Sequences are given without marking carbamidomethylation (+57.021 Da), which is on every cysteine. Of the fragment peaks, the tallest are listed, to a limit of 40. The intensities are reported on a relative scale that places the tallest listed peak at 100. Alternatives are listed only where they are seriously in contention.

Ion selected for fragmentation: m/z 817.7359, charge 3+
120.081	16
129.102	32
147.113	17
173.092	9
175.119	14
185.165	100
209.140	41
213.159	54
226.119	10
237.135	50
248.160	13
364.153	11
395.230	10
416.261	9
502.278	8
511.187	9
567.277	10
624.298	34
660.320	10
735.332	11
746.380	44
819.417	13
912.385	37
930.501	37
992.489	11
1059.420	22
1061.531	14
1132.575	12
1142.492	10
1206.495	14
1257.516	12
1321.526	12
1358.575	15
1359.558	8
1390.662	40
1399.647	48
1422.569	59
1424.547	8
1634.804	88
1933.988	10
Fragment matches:
m/z 175.119: y1 +R
m/z 416.261: y4 +VAA
m/z 746.380: y7 +SQD
m/z 930.501: y9 +LA
m/z 1061.531: y10 +M
m/z 1132.575: y11 +A
m/z 660.320: b12^2+
m/z 1390.662: b13 +A
m/z 1634.804: b15 +ML
Leading candidate: VKADRDESSPYAAMLASQDVAAR
Certainty: highly likely, 90%
Could also be: n/a
Modified residues: none; Molecular formula: C102H167N31O37S; Calculated mass: 2450.1860 Da; Bonds covered: 7 of 22

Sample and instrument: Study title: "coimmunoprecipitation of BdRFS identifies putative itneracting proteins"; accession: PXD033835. Sample species: Brachypodium distachyon. The sample: material: leaf; health: healthy; extract: co-immunoprecipitation eluate, in-gel trypsin digest. Enzyme used for proteolysis: trypsin. Acquisition instrument: Q Exactive HF. Fragment m/z values are singly charged equivalents where a charge could be assigned, and as recorded otherwise.